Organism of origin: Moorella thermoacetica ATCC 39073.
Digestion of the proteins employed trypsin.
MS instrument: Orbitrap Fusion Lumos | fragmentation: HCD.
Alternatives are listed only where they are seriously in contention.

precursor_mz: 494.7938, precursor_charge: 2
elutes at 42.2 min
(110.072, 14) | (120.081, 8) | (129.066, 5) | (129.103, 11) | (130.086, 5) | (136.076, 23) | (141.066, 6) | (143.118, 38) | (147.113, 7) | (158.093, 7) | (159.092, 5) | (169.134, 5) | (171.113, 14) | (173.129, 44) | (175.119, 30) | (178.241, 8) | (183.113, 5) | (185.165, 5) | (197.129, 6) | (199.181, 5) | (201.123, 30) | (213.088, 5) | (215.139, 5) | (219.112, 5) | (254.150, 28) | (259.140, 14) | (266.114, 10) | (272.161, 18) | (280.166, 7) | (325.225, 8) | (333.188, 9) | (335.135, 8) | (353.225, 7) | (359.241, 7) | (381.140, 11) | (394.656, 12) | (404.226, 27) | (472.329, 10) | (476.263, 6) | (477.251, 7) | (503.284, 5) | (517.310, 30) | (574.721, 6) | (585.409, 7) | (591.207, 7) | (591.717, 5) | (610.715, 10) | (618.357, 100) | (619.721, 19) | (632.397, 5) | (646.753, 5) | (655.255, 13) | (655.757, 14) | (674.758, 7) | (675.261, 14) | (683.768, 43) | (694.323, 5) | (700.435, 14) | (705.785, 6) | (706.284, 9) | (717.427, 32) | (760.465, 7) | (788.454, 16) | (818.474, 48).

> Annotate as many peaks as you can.
143.118 a2, 158.093 y1-NH3, 171.113 b2, 173.129 internal TV-CO, 175.119 y1, 183.113 internal TV-H2O, 197.129 internal IT-H2O, 201.123 internal TV, 215.139 internal IT, 254.150 b3-H2O, 272.161 b3, 333.188 y3, 404.226 y4, 517.310 y5, 618.357 y6, 717.427 y7, 818.474 y8

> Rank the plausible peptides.
GITVTLATGR
Confidence: confident, 99%

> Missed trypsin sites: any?
It has none.

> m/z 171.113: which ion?
At m/z 171.113: b2, corresponding to the first 2 residues (GI), charge 1+.

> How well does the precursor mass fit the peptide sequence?
Calc. m/z 494.7929, error +1.8 ppm.

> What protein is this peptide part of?
HAD-superfamily hydrolase subfamily IIB (Moth_0257, Q2RLU7), residues 37 to 46; number of other genes with the same peptide: 1.